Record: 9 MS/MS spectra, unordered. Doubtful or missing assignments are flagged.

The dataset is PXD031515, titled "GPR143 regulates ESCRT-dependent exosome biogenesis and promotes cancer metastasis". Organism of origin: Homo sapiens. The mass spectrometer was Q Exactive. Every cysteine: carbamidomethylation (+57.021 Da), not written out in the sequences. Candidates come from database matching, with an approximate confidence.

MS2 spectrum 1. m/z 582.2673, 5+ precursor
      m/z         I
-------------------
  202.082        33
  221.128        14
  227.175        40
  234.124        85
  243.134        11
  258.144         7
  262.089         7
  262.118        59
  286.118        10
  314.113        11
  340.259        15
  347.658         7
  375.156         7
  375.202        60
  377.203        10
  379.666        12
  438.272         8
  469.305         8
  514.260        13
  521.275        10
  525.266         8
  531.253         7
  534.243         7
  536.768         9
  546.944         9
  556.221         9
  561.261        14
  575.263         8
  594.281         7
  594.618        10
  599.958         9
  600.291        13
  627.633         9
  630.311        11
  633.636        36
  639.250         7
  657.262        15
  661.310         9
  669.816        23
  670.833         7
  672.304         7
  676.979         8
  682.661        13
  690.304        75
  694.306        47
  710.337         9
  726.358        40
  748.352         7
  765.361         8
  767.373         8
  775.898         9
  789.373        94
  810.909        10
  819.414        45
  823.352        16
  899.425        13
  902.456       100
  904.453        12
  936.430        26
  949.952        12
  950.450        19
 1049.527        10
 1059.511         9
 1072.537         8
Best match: unidentified

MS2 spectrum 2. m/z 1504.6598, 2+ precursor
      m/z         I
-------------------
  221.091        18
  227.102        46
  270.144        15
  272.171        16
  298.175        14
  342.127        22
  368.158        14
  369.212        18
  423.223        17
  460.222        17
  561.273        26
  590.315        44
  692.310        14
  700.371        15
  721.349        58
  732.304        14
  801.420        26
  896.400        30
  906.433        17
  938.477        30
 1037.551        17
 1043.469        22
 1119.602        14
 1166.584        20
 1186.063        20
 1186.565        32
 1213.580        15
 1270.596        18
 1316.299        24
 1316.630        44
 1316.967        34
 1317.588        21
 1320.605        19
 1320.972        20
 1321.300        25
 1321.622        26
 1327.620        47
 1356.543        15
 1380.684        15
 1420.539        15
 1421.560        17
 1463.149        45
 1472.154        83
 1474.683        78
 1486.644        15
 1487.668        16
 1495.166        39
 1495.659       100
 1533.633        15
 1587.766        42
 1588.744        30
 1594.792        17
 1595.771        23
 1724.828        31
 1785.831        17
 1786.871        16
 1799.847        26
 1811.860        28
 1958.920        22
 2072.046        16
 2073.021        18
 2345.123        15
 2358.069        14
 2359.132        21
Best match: unidentified

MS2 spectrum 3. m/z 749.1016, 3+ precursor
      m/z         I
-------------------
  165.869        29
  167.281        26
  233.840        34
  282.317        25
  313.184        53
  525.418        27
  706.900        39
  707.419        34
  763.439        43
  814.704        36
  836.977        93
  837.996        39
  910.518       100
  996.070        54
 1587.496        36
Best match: no reliable match

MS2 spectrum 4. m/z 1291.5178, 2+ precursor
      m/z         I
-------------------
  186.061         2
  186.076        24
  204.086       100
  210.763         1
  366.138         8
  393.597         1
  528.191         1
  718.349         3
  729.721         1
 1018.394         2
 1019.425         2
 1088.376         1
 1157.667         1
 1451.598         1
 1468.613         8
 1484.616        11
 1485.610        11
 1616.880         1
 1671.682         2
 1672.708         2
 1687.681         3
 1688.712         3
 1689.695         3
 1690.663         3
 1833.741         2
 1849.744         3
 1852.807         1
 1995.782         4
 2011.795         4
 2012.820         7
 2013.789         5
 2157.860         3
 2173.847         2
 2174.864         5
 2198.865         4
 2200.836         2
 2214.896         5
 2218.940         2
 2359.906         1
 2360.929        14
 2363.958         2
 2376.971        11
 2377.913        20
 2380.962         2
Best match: no peptide assigned

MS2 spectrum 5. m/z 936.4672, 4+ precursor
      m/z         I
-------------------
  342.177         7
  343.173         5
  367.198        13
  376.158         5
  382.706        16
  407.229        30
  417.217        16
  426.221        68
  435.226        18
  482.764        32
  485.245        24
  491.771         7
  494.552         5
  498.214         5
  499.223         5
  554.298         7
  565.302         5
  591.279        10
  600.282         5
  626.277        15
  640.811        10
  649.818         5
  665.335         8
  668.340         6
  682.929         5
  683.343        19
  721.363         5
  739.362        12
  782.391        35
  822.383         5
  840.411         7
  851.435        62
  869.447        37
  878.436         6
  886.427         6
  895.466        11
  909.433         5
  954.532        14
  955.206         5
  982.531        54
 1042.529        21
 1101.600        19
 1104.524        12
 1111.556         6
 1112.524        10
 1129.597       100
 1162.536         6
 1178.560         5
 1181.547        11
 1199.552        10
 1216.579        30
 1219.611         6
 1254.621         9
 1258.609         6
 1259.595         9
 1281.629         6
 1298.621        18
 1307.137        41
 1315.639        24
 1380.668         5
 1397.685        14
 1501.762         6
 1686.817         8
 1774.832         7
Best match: no confident match

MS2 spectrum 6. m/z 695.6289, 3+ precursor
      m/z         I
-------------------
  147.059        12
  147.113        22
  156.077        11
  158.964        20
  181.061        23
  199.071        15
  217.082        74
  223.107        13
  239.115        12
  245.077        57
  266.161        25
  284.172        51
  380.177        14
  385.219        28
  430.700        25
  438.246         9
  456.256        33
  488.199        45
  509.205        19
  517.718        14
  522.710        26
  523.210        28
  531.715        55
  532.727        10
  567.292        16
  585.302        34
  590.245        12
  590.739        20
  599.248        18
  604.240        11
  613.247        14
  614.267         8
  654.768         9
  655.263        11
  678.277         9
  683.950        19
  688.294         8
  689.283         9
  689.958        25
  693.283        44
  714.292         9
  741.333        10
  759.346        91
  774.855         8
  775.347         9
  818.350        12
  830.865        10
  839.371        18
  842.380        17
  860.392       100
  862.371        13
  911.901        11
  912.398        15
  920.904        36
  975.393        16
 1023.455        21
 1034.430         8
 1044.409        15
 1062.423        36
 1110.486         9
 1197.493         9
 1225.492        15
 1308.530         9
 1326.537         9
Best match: unassigned

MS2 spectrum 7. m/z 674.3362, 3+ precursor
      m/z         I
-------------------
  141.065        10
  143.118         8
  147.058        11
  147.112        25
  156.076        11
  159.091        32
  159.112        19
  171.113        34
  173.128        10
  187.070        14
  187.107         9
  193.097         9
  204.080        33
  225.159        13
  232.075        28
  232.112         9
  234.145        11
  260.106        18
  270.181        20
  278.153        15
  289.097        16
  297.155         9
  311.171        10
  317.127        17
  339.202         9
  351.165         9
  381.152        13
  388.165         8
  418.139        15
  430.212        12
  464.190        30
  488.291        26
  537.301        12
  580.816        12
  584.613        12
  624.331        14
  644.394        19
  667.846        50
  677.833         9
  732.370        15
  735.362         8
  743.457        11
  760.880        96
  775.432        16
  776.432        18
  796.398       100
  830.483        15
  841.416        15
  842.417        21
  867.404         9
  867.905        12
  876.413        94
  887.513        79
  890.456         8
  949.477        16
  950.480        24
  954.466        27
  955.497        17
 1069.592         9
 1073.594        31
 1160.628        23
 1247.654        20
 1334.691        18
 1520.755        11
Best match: LGVCAGESSSWGSVRPLMK [almost certain]
Modified residues: only the fixed ones
Monoisotopic mass: 2019.9870 Da
Share of listed intensity explained: 77%
Peak identities: y15^2 = 796.398 | y14^2 = 760.880 | y16^2 = 876.413 | y8 = 887.513 | y12^2 = 667.846 | b2 = 171.113 | CA-CO internal = 204.080 | immonium W = 159.091 | y9 = 1073.594 | CA internal = 232.075 | y18^2 = 954.466 | y4 = 488.291 | y1 = 147.112 | y10 = 1160.628 | b3 = 270.181 | y11 = 1247.654 | y5 = 644.394 | SV-CO internal = 159.112 | VC internal = 260.106 | y12 = 1334.691 | GVC internal = 317.127 | CAG internal = 289.097 | y13^2 = 732.370 | CAGE internal = 418.139 | y7 = 830.483 | y2 = 278.153 | GE internal = 187.070 | y11^2 = 624.331 | y10^2 = 580.816 | y9^2 = 537.301 | b4 = 430.212 | y16^3 = 584.613 | y16-NH3^2 = 867.905 | y14 = 1520.755 | y6 = 743.457 | SV internal = 187.107 | VC-CO internal = 232.112 | y16-H2O^2 = 867.404 | GVCA internal = 388.165 | a2 = 143.118

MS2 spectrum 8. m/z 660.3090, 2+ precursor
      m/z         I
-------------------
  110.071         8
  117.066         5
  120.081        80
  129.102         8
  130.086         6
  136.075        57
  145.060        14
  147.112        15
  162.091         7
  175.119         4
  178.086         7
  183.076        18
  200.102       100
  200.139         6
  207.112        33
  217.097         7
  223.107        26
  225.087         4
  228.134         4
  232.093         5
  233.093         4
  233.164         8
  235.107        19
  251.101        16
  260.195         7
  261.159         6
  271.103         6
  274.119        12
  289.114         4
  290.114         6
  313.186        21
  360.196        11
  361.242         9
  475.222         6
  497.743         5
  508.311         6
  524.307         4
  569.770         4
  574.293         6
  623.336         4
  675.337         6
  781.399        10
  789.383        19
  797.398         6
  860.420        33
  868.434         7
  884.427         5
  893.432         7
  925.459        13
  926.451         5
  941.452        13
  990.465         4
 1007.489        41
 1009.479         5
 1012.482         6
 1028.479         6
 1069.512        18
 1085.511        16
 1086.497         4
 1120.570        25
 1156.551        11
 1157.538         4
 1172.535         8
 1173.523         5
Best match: unassigned

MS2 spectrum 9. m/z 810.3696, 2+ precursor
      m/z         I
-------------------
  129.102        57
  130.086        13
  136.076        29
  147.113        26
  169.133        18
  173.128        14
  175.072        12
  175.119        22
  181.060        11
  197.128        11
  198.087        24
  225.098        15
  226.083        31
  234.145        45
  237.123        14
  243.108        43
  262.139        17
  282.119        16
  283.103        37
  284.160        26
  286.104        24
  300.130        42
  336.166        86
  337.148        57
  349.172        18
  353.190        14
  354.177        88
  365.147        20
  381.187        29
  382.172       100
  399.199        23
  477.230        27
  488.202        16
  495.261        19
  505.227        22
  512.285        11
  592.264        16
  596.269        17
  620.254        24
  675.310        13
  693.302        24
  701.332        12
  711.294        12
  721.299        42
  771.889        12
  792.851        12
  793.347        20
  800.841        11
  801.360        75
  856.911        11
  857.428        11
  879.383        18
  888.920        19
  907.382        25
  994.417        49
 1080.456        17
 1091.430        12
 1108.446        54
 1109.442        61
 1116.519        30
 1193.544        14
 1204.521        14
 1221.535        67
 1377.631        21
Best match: unassigned